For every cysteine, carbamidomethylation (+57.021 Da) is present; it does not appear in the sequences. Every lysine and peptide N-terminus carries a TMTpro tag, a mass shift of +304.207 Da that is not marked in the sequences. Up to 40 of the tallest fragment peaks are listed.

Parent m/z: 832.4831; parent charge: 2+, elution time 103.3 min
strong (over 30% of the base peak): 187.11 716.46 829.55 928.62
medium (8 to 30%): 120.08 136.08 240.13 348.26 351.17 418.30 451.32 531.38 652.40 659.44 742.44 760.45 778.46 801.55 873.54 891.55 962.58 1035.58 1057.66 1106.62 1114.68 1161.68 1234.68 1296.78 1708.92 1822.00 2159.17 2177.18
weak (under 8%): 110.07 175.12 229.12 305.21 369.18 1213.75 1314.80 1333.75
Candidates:
1) ILQGLVEGVTYPA 0.99
Modifications: only the fixed ones
Monoisotopic mass: 1662.9517 Da
Backbone bonds with an ion: 11 of 12
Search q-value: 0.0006
Observed mass: 1662.952 Da
Specificity: one end was not made by the enzyme
Stretches of unproven order: P12-A13
Matched peaks: y2 at 187.11; b1 at 418.30; b2 at 531.38; b3 at 659.44; b4 at 716.46; b5 at 829.55; b6 at 928.62; b7 at 1057.66; b8 at 1114.68; b9 at 1213.75; b10 at 1314.80; b10-H2O at 1296.78; a5 at 801.55; internal VE at 229.12; Imm-Y at 136.08; tag ion at 305.21

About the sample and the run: Origin (species): Rattus norvegicus. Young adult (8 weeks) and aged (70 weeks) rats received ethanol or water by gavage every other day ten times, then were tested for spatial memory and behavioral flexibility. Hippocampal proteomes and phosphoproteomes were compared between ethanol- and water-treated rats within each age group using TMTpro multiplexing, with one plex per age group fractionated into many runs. Experimental condition: material: hippocampus; time: aged (70 weeks old at start); tmt mix: ethanol gavage and water gavage rats; fraction: 13. The sample was digested using trypsin. Analysis was carried out on Q Exactive HF.